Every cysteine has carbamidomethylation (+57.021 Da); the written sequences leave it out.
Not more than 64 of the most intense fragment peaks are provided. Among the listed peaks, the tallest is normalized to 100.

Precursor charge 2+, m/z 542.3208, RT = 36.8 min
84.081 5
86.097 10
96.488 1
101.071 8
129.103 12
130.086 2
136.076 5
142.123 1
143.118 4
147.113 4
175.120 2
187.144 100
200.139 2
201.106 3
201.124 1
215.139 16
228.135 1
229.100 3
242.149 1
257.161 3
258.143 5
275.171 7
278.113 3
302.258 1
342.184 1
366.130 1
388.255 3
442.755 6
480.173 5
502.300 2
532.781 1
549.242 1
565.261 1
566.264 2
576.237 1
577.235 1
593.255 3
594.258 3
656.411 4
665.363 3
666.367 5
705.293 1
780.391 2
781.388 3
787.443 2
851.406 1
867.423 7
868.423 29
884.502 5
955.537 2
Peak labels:
y1 +R 175.120
y6 656.411
y7 +M 787.443
y8 +P 884.502
y8^2+ 442.755
y9 +A 955.537
b2 +KA 200.139
Imm-K-NH3 84.081
Imm-L/I 86.097
Peptide: KAPMLSAPLR [highly likely, 90%]
Formula: C48H86N14O12S
Error: +0.0 ppm
Explained intensity: 13%
Protein match: Uncharacterized protein (Esi_0283_0013, D8LK88)
Location: 729-738
Taxon: Ectocarpus siliculosus
Neutral mass: 1082.627 Da
Residues whose order the peaks leave open: L5-L9

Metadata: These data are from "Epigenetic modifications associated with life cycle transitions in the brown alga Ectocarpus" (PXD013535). Species: Ectocarpus siliculosus. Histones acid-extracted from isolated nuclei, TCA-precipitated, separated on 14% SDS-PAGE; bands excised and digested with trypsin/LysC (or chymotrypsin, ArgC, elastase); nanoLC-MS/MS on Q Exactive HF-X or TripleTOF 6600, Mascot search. Conditions of this sample: strain: Ec32; material: histones from isolated nuclei; extract: acid-extracted histones, SDS-PAGE gel band, protease digest. The sample was digested using trypsin. Fragmentation by HCD; spectra measured on Q Exactive HF-X.